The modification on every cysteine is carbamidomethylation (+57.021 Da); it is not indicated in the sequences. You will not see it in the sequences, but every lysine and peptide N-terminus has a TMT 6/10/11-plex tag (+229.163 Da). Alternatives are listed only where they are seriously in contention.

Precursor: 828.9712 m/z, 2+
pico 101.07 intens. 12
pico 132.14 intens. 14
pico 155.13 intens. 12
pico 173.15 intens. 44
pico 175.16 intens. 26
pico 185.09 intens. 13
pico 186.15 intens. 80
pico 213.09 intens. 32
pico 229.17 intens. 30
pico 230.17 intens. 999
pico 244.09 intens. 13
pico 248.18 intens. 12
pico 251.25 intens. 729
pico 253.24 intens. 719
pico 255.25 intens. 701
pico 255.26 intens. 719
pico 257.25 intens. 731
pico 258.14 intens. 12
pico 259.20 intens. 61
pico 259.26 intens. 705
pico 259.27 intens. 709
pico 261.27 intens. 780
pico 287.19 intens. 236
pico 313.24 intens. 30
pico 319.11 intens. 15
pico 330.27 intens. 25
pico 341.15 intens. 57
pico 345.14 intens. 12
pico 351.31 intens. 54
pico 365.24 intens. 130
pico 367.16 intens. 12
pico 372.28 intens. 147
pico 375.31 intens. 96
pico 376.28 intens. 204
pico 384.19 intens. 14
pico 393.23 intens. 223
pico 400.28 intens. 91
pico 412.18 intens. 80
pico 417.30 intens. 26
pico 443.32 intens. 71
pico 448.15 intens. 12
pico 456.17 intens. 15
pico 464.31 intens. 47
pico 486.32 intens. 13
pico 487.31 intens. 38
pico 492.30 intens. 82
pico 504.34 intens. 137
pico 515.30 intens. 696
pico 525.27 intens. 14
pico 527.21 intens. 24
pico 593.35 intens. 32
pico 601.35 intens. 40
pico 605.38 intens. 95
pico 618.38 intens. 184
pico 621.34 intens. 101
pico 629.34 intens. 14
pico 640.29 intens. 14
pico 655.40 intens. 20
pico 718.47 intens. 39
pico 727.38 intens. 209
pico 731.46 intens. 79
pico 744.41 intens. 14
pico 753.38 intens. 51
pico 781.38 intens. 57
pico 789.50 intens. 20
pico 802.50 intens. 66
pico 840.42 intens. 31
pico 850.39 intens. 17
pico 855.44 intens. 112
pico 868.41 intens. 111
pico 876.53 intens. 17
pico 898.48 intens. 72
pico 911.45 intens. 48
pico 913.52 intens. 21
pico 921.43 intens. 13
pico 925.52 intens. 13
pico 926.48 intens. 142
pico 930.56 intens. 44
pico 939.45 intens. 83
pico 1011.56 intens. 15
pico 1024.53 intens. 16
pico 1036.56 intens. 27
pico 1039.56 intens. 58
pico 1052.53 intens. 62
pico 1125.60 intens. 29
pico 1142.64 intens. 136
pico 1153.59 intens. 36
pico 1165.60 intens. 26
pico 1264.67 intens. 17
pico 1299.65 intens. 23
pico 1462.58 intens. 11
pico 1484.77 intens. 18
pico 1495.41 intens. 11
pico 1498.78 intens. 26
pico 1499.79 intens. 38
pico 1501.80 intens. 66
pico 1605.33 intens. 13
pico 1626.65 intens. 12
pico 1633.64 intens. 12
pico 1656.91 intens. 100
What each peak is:
  230.17 cleaved tag
  515.30 b3
  287.19 b1
  727.38 b5
  376.28 y1
  618.38 y3
  372.28 a2
  926.48 b7
  504.34 y2
  1142.64 y8
  855.44 b6
  400.28 b2
  412.18 int PDQA
  731.46 y4
  898.48 a7
  802.50 y5
  259.20 a1
  1039.56 b8
  341.15 int PDQ
  930.56 y6
  601.35 y3-NH3
  487.31 a3
  913.52 y6-NH3
  1011.56 a8
  456.17 int DPDQ
  525.27 int PDQAI
  486.32 y2-H2O
  101.07 imm Q
Peptide: GIDPDQAINQK, probability 0.99
Chemical formula: C66[13C]8H123N17[15N]2O23
Calculated monoisotopic mass: 1655.9248 Da
Error: +1.8 ppm
Cleavages seen: 9 of 10
From protein: Peroxisomal multifunctional enzyme type 2 (MGAL_10B024221, A0A8B6HP91)
Protein positions: 314-324
Taxon: Mytilus galloprovincialis
Order not fixed by the main ion series: P4-D5
Likely interfering peptide: YVECSALTQK [z=2] - b2 492.30, y3 605.38, b3 621.34, y4 718.47, b4 781.38, y5 789.50, b5 868.41, y6 876.53, b6 939.45, y7 1036.56, b7 1052.53, y8 1165.60

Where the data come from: Material from Mytilus galloprovincialis was analysed. Sample conditions: material: oocytes; multiplexed conditions: seawater control, DMSO 1.5 M, ethylene glycol 1.5 M, each cryoprotectant with flash freezing or monitored slow freezing; fraction: 4. For digestion, trypsin was used. Spectra from LTQ Orbitrap Elite.